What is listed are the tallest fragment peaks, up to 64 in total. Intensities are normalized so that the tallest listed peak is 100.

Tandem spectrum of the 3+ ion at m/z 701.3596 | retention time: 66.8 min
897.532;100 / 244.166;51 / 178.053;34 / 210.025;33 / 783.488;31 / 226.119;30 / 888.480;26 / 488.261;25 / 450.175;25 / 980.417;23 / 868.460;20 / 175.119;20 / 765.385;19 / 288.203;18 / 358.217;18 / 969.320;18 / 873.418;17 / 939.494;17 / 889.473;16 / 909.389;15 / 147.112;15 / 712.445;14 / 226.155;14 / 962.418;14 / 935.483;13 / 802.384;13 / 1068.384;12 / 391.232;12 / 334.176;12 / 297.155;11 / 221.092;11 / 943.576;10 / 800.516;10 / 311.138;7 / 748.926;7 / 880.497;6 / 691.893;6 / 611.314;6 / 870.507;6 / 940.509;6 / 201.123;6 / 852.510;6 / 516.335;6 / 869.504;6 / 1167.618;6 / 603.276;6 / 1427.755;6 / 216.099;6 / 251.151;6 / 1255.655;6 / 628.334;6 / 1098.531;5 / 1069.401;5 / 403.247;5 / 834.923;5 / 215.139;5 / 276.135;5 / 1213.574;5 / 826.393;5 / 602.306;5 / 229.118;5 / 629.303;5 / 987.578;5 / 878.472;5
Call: FVRLPVANPQAC(cam)ENW(diox)LR 85%
Modifications: carbamidomethylation on C12 and dioxidation on W15
Calculated mass: 2101.0527 Da
Precursor error: +2.0 ppm
Explained intensity: 34%
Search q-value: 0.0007
Protein: Complement C1r subcomponent (C1R, P00736)
Residues: 609-625
Organism: Homo sapiens
Neutral mass: 2101.057 Da
Order taken from the database: F1-R3, P5-V6, P9-Q10, C12-W15
Ions assigned: 175.119 [y1], 288.203 [y2], 297.155 [internal-PQA], 403.247 [b3], 488.261 [y3-18], 516.335 [b4], 602.306 [y4-18], 603.276 [y9^2], 712.445 [b6], 783.488 [b7], 880.497 [b8-17], 897.532 [b8], 909.389 [y6], 962.418 [y7-18], 980.417 [y7]

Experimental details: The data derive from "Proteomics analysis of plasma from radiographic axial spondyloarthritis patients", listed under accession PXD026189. The sample was obtained from Homo sapiens. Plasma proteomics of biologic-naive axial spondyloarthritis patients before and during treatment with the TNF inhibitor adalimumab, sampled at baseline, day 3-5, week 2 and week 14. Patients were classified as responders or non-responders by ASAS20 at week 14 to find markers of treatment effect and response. Plasma depleted of six abundant proteins (Hu6 affinity cartridge), short SDS-PAGE migration, single band excised, trypsin digestion, label-free LC-MS/MS on Q Exactive HF. Sample conditions: material: depleted plasma; treatment: adalimumab; clinical group: axial spondyloarthritis, non-responder. Peptides were generated by digestion with trypsin. Instrument used: Q Exactive HF.